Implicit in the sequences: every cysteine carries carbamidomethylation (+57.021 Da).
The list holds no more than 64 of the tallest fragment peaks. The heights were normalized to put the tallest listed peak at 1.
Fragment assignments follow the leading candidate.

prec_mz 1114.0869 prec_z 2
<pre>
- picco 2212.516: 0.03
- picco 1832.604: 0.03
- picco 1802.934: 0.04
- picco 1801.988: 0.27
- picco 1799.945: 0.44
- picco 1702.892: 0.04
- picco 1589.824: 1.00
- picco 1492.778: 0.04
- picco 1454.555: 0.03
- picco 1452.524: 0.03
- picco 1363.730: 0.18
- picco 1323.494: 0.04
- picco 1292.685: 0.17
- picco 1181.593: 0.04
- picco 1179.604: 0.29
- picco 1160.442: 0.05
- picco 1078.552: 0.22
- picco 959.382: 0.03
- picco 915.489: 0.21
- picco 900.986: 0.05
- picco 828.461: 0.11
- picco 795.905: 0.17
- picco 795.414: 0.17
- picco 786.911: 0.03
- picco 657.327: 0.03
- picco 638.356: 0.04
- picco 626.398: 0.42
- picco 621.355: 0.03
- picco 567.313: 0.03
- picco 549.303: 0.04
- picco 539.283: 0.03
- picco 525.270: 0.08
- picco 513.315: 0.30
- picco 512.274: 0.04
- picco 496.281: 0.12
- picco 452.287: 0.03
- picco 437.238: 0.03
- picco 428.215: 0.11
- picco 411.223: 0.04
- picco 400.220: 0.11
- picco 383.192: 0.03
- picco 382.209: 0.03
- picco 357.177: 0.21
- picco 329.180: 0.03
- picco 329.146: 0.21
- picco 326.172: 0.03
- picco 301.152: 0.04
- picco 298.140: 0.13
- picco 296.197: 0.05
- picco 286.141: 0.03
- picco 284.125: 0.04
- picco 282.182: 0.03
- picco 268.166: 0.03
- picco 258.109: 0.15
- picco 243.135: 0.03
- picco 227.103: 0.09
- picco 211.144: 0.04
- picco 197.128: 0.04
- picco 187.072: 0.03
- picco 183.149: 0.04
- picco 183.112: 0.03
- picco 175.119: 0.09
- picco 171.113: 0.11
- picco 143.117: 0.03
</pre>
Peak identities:
mz,ion
175.119,y1 +R
513.315,y4 +PLQ
626.398,y5 +L
828.461,y7 +SD
915.489,y8 +S
1078.552,y9 +Y
1179.604,y10 +T
1292.685,y11 +L
1363.730,y12 +A
1492.778,y13 +E
1589.824,y14 +P
795.414,y14++
1702.892,y15 +L
1799.945,y16 +P
171.113,b2 +VA
357.177,b4 +AD
428.215,b5 +A
525.270,b6 +P
638.356,b7 +L
496.281,y4-NH3
786.911,y14-NH3++
143.117,a2
329.180,a4
400.220,a5
183.149,internal PL-CO
187.072,internal AD
211.144,internal PL
227.103,internal PE
258.109,internal AAD
282.182,internal APL
284.125,internal DAP
298.140,internal PEA
326.172,internal DLP
329.146,internal AADA
411.223,internal LPEA
437.238,internal PLPE
452.287,internal LPLQ
512.274,internal PEALT
Match: VAADAPLPEALTYSSDLPLQR (very strong)
Chemical formula: C99H159N25O33
Monoisotopic mass: 2226.1532 Da
Intensity explained: 81%
Bonds covered: 15 of 20
Taxon: Bdellovibrio bacteriovorus
Observed mass: 2226.159 Da

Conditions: Sample details: organism: Bdellovibrio bacteriovorus; material: cells; extract: whole cell extract; method: Q Exactive, HCD, 120 min gradient. The digest was prepared with trypsin. Frag. method: HCD.